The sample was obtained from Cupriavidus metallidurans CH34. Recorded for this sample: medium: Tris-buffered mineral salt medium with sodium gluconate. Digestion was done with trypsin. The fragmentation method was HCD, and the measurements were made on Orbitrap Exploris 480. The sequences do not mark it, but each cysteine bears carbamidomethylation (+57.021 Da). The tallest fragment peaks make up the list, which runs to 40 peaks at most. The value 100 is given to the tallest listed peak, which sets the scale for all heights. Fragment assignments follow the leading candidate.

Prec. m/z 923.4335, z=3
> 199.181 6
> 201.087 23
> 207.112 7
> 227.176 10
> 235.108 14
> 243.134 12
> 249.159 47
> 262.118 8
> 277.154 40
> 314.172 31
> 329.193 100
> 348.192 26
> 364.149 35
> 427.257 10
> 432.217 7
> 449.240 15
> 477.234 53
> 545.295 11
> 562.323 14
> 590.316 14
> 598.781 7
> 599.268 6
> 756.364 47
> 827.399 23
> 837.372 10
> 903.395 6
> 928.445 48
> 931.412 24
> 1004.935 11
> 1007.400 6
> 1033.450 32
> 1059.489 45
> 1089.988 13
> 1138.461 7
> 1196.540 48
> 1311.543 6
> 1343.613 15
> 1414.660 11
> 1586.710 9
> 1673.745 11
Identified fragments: 329.193 = y3 | 756.364 = y7 | 827.399 = y8 | 928.445 = y9 | 1059.489 = y10 | 1196.540 = y11 | 598.781 = y11^2 | 1343.613 = y12 | 1414.660 = y13 | 1586.710 = y15 | 1673.745 = y16 | 837.372 = y16^2 | 931.412 = y18^2 | 1004.935 = y19^2 | 1033.450 = y20^2 | 1089.988 = y21^2 | 277.154 = b2 | 348.192 = b3 | 477.234 = b4 | 590.316 = b5 | 249.159 = a2 | 449.240 = a4 | 562.323 = a5 | 199.181 = int LI-CO | 201.087 = int AE | 207.112 = int YA-CO | 227.176 = int LI | 235.108 = int YA | 243.134 = int EL | 262.118 = int GFG | 314.172 = int AEL | 364.149 = int YAE | 427.257 = int AELI
Top candidate: IYAELIGFGMSGDAFHMTAPNTDGPR
Certainty: 99%
Chemical formula: C122H182N32O38S2
Calculated monoisotopic mass: 2767.2734 Da
Mass error: +1.9 ppm
Backbone bonds with an ion: 17 of 25
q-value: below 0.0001
From protein: 3-oxoacyl-[acyl-carrier-protein] synthase 2 (fabF, Q1LKM3)
Protein positions: 254-279
Protein's organism: Cupriavidus metallidurans